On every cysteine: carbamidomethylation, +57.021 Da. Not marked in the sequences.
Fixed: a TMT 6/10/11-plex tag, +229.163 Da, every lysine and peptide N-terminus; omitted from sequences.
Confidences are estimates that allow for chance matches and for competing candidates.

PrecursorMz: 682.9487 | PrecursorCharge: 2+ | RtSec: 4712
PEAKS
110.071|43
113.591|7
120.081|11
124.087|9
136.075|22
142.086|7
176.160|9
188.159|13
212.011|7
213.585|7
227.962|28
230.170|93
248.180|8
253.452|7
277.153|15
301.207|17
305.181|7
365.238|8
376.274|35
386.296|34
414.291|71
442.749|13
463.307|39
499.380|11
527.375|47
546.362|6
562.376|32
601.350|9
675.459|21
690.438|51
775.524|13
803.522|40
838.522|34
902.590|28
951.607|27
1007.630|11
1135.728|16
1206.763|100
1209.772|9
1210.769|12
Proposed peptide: IAIYLVSK (prob. 50%) / IIAYLVSK (prob. 25%) / none of these (prob. 25%)
Labelled peaks for the first candidate:
- y1, 376.274
- y2, 463.307
- y3, 562.376
- y4, 675.459
- y5, 838.522
- y6, 951.607
- b2, 414.291
- b3, 527.375
- b4, 690.438
- b5, 803.522
- b6, 902.590
- a2, 386.296
- a3, 499.380
- a5, 775.524
- internal IY, 277.153
- immonium Y, 136.075
- tag ion, 230.170

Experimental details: Source species: Drosophila melanogaster. The sample: material: embryos; time: 18-24 h after egg laying; extract: anti-HA immunoprecipitation; mixed conditions: BRWD3-HA IP and Oregon-R control IP, 3 replicates each. Cleaved with trypsin. Acquisition: HCD on Orbitrap Fusion.